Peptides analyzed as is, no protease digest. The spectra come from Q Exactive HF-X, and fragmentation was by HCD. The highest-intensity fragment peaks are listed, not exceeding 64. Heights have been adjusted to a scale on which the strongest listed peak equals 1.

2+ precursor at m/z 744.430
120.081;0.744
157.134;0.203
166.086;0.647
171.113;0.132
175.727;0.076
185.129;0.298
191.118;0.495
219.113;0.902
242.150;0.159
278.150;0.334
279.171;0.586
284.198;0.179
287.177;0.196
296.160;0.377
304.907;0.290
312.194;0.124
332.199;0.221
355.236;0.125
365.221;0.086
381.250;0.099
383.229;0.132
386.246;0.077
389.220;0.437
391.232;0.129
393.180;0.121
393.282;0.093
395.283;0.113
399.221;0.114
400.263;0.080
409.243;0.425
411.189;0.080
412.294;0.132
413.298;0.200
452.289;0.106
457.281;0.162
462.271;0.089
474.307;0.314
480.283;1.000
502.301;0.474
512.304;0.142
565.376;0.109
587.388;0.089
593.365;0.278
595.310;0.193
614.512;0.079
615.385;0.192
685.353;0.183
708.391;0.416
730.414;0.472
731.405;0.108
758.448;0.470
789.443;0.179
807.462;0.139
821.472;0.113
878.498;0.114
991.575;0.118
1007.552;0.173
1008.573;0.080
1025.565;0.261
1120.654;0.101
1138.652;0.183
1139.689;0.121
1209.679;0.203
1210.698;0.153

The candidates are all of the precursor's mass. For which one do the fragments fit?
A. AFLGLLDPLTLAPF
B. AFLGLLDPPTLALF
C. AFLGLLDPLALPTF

Option B: AFLGLLDPPTLALF. Totals of matched b and y ions: 8 for A, 12 for B and 8 for C.

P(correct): 0.99
What each peak is: 120.081 [immonium F], 157.134 [int LA-28], 166.086 [y1], 171.113 [int LG], 185.129 [int LA], 191.118 [a2], 219.113 [b2], 278.150 [int PPT-18], 279.171 [y2], 284.198 [int LGL], 296.160 [int PPT], 312.194 [int PTL], 332.199 [b3], 383.229 [int PTLA], 389.220 [b4], 399.221 [int GLLD], 409.243 [int PPTL], 411.189 [int DPPT], 474.307 [a5], 480.283 [int PPTLA], 502.301 [b5], 587.388 [a6], 593.365 [int PPTLAL], 615.385 [b6], 730.414 [b7], 758.448 [y7], 1007.552 [b10-18], 1025.565 [b10], 1120.654 [b11-18], 1138.652 [b11], 1209.679 [b12]